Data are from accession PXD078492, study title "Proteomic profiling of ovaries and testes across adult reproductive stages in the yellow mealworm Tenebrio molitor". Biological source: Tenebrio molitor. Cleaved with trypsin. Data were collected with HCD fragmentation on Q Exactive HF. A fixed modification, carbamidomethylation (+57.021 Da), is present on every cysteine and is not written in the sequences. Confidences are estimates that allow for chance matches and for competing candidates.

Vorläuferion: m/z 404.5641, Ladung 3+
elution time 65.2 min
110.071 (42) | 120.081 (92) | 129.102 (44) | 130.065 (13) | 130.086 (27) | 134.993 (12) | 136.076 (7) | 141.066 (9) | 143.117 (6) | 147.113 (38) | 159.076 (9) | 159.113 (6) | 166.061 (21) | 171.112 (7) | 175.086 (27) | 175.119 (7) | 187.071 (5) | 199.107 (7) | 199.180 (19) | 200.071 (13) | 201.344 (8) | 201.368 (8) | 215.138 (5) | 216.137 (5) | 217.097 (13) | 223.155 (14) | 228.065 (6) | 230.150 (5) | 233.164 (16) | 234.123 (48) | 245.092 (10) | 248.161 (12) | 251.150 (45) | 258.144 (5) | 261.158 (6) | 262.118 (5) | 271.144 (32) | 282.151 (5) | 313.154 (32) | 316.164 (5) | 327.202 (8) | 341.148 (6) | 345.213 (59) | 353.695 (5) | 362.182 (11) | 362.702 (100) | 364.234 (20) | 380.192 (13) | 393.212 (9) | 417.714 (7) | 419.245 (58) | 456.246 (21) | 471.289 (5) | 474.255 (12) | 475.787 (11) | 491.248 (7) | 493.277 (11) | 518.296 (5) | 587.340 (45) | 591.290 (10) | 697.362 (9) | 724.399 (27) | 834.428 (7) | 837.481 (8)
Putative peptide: NFIIHIEPTK - high
PTMs: none | Molecular formula: C57H90N14O15 | Calculated monoisotopic mass: 1210.6710 Da | Error: -0.4 ppm | Matched intensity: 71% | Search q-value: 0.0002 | Source protein: [histone H3]-trimethyl-L-lysine(9) demethylase (GEV33_014301, A0A8J6L4W3) | Location: 12-21 | Organism: Tenebrio molitor | Residues whose order the peaks leave open: N1-F2
Explained peaks:
imm H 110.07
imm F 120.08
y1-18 129.10
y1-17 130.09
y1 147.11
PT-28 internal 171.11
PT internal 199.11
IH-28 internal 223.16
y2-18 230.15
FI-28 internal 233.16
a2 234.12
b2-17 245.09
y2 248.16
IH internal 251.15
FI internal 261.16
b2 262.12
y3-18 327.20
y3 345.21
y6-18^2 353.70
HIE-18 internal 362.18
y6^2 362.70
IIH internal 364.23
HIE internal 380.19
y7^2 419.25
y4-18 456.25
y4 474.26
y8^2 475.79
IHIE internal 493.28
y5 587.34
y6 724.40
y7 837.48